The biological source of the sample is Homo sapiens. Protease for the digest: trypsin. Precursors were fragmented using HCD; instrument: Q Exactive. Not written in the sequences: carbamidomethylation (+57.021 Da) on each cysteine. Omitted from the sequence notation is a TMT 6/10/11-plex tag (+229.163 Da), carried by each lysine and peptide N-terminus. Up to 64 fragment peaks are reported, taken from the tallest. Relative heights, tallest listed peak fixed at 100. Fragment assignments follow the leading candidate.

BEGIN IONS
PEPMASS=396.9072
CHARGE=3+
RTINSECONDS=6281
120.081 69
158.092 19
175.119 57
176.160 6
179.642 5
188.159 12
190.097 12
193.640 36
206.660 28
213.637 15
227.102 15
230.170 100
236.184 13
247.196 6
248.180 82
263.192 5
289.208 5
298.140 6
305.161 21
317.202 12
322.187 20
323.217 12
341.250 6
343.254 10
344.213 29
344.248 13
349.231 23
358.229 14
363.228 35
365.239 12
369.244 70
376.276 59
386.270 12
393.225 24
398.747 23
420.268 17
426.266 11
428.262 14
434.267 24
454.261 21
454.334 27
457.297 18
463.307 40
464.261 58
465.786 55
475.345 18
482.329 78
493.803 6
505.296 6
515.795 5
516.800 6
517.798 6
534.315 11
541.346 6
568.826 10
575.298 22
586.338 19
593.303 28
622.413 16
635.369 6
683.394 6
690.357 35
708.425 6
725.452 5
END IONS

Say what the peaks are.
120.081 [imm(F)] | 158.092 [y1-NH3] | 175.119 [y1] | 193.640 [b1²⁺] | 230.170 [tag ion] | 298.140 [internal PEA] | 305.161 [y2-NH3] | 322.187 [y2] | 363.228 [b4²⁺] | 386.270 [b1] | 393.225 [y3] | 398.747 [b5²⁺] | 434.267 [b6²⁺] | 464.261 [y4] | 482.329 [b2-NH3] | 575.298 [y5-H2O] | 593.303 [y5] | 690.357 [y6] | 708.425 [b4-NH3] | 725.452 [b4]

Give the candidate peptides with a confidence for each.
RLPEAAFR (confident)

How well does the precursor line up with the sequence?
With a calculated m/z of 396.9065, the error comes to +1.7 ppm.